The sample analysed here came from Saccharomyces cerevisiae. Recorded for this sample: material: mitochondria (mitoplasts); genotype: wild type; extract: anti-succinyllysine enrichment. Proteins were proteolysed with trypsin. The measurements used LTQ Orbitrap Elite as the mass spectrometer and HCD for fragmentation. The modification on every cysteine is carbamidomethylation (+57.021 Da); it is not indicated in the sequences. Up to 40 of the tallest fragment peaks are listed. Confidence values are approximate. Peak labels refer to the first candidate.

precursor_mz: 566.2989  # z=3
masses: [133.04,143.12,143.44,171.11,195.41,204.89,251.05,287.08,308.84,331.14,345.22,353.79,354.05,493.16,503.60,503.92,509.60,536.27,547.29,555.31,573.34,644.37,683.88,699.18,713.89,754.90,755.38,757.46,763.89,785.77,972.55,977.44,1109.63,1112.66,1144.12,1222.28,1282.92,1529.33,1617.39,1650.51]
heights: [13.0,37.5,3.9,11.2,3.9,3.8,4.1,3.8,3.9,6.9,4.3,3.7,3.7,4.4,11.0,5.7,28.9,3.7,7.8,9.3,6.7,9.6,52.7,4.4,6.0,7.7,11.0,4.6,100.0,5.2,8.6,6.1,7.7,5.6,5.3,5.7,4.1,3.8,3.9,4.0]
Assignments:
- 133.04: imm(C(cam))
- 143.12: a2
- 171.11: b2
- 345.22: y3
- 509.60: y13^3+
- 547.29: y14^3+
- 555.31: y9^2+
- 573.34: y4
- 644.37: y5
- 683.88: y12^2+
- 755.38: y13-NH3^2+
- 757.46: y6
- 763.89: y13^2+
- 972.55: y8
Proposed sequence: GLCGSIHSQLAK(+100.02)AVR
Match confidence: firm
Mods: succinylation on K12; Calculated mass: 1695.8726 Da; Precursor mass error: +1.3 ppm; Matched intensity: 70%; Bonds covered: 9 of 14; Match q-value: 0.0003; Measured neutral mass: 1695.875 Da; Order taken from the database: G4-I6, S8-Q9, A13-R15